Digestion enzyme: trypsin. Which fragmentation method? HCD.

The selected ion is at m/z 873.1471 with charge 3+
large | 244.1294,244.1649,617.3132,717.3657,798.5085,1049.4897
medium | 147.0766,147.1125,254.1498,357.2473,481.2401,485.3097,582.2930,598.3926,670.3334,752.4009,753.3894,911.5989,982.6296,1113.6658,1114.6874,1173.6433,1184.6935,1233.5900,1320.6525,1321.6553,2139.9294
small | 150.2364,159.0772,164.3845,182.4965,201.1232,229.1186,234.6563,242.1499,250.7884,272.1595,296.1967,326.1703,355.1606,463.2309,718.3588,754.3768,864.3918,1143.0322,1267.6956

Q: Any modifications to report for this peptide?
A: No modification to report.

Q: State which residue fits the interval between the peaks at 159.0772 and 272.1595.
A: The gap equals 113.0823 and corresponds to leucine or isoleucine (L/I), which has a residue mass of 113.0841.

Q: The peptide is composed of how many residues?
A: Length: 25 residues.

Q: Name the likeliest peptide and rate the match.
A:
* ASLPPGTQPEQVDLAMALSLLQLPK | almost certain, 99%

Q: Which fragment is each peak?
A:
- 244.16: y2
- 798.51: y7
- 598.39: y5
- 911.60: y8
- 481.24: internal PPGTQ
- 752.40: b8
- 1321.66: b13+i
- 254.15: b3-H2O
- 357.25: y3
- 1184.69: y11
- 982.63: y9
- 485.31: y4
- 1320.65: b13
- 147.11: y1
- 1113.67: y10
- 1173.64: y22(2+)
- 355.16: internal QPE
- 272.16: b3
- 159.08: b2

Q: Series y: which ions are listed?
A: y1, y2, y3, y4, y5, y7, y8, y9, y10, y11 and y22.

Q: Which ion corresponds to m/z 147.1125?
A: m/z 147.1125 is labelled y1, which refers to the last residue (K), charge 1+.

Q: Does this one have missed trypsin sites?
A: None.